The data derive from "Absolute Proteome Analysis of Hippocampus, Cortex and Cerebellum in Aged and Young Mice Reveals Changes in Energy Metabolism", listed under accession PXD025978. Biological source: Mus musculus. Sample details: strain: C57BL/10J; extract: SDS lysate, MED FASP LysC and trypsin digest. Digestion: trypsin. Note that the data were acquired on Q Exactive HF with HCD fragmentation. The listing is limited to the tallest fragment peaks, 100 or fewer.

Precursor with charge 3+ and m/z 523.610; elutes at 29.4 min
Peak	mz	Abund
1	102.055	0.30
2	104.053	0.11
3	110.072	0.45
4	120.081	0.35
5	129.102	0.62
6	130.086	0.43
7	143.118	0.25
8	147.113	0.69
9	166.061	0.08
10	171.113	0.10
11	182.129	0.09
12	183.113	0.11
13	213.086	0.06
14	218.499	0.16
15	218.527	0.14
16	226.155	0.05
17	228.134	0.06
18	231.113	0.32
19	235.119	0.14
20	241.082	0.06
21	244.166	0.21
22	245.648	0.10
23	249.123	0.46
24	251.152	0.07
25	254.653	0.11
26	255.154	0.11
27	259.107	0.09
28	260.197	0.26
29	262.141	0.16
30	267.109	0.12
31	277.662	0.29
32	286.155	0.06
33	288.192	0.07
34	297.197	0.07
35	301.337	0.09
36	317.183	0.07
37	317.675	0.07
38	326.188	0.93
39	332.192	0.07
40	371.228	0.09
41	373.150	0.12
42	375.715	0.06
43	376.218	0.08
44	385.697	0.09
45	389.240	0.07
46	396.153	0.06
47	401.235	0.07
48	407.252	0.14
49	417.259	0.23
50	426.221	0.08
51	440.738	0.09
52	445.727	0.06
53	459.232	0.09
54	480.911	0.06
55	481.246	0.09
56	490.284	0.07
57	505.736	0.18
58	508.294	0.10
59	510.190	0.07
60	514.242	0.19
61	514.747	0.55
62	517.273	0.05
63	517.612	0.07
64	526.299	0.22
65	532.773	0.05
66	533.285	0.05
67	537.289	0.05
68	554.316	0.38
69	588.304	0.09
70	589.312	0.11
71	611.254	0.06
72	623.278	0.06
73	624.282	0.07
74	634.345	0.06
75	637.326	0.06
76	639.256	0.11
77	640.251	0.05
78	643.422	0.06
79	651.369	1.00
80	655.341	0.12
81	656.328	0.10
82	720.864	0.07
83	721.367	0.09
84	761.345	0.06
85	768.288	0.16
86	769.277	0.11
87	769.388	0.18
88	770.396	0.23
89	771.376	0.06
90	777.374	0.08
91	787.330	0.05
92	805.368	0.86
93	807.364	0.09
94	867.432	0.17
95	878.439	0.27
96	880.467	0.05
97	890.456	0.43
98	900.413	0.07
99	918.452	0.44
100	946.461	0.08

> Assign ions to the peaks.
y1 +K 147.113 | y3 +NR 417.259 | y4 +H 554.316 | y4 2+ 277.662 | y5 +P 651.369 | y5 2+ 326.188 | b3 +MLR 401.235 | b7 805.368 | b8 +L 918.452 | y1-H2O 129.102 | y1-NH3 130.086 | y4-NH3 537.289 | y5-NH3 634.345 | y5-NH3 2+ 317.675 | a7 777.374 | a8 890.456 | precursor-H2O 3+ 517.612 | immonium M 104.053 | immonium H 110.072

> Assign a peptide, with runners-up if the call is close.
MLRDMTGLPHNRK
Match confidence: 0.99
Next best: none found

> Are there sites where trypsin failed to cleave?
The number of missed sites is 2: after R3 and R12.

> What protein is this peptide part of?
Arf-GAP domain and FG repeat-containing protein 1 (Agfg1, Q8K2K6), residues 16 to 28.

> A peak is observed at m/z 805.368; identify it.
m/z 805.368 = b7; the first 7 residues (MLRDMTG), charge 1+.